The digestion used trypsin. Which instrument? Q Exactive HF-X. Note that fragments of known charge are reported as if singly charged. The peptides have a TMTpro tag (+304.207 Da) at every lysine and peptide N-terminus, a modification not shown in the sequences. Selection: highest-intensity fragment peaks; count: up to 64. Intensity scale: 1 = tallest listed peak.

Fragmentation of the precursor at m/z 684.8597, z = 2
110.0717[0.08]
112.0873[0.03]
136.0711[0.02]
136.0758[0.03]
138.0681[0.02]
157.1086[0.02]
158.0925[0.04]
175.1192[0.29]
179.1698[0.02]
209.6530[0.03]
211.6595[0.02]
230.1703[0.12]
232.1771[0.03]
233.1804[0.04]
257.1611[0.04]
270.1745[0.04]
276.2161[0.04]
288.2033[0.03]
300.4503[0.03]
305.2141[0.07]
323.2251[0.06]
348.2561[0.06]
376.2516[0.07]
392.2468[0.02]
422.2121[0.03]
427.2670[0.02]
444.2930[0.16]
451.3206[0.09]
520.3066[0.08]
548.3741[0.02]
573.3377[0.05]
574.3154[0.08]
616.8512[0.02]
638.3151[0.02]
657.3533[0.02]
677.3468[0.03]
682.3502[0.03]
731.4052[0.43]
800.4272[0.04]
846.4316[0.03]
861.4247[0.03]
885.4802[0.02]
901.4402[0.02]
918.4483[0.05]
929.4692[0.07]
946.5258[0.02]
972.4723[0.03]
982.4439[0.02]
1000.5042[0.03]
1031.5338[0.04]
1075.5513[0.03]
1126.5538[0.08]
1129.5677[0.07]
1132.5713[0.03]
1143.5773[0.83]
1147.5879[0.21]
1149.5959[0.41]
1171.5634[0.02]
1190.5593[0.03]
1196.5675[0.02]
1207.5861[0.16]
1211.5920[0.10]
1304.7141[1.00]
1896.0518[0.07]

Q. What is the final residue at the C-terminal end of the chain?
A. Residue: arginine (R).

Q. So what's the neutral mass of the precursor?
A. Evaluating 2 × (m/z − 1.00728) gives 1367.705 Da.

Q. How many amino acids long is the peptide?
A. It has 10 residues.

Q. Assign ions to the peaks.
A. {"R-NH3 immonium": 112.0873, "y1-H2O": 157.1086, "y1-NH3": 158.0925, "y1": 175.1192, "y2-NH3": 257.1611, "tag ion": 305.2141, "a1": 348.2561, "b1": 376.2516, "y4-NH3": 427.2670, "y4": 444.2930, "y5": 573.3377, "b3-CH4SO": 574.3154, "b3": 638.3151, "y6-NH3": 657.3533, "y7": 731.4052, "y8": 846.4316, "b6-CH4SO": 861.4247, "b7-CH4SO": 918.4483, "y9-CH4SO": 929.4692, "b7": 982.4439, "b8-CH4SO": 1031.5338}

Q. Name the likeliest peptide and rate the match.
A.
1) AM[+15.9949]DGTEGLVR	0.99

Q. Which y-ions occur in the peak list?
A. y1, y4, y5, y7 and y8.